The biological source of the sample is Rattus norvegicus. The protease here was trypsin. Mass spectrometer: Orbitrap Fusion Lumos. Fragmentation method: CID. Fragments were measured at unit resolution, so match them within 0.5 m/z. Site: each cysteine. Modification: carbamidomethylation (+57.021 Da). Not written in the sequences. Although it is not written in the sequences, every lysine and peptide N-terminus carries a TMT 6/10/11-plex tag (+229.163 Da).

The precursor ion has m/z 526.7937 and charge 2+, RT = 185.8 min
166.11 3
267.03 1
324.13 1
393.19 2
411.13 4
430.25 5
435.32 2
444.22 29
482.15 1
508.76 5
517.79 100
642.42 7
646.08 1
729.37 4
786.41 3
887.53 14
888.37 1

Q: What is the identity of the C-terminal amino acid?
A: Phenylalanine, i.e. F.

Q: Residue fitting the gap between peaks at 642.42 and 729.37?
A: For a gap of 86.95, the match is serine (S), with residue mass 87.03.

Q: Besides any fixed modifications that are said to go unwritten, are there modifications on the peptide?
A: No modification to report.

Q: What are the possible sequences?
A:
* GLEISGTF, 99%

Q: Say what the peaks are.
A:
* 517.79 = parent-H2O 2+
* 887.53 = b7
* 642.42 = b4
* 729.37 = b5
* 411.13 = y4
* 786.41 = b6
* 166.11 = y1
* 393.19 = y4-H2O
* 324.13 = y3
* 267.03 = y2
* 888.37 = b7 13C

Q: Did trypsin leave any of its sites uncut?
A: Zero missed sites.